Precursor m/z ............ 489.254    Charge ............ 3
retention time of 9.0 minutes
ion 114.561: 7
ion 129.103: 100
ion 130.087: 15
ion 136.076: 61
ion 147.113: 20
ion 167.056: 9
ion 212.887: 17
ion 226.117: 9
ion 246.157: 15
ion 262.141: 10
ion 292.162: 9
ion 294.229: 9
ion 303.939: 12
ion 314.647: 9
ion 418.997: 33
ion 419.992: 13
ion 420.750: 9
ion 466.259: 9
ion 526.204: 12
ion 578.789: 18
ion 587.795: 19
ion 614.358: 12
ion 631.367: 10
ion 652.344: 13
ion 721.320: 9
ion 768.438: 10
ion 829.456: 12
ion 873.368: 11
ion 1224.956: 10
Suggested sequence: YKENYHQIKDK
Match confidence: 0.99
Modifications: none
Theoretical neutral mass: 1464.7361 Da
Observed mass: 1464.740 Da
Order not shown by the fragments: Y1-K2, E3-N4, Q7-K9
Annotated peaks: y1-H2O 129.103; immonium Y 136.076; y1 147.113; y9++ 587.795; y9-H2O++ 578.789; y1-NH3 130.087; y5-NH3 614.358; y6 768.438; y2 262.141; y5 631.367; b2 292.162; y7++ 466.259

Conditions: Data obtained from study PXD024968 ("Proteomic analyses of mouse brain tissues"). Source organism: Mus musculus. Cleaved with trypsin. The instrument was Q Exactive HF, and the fragmentation method was HCD.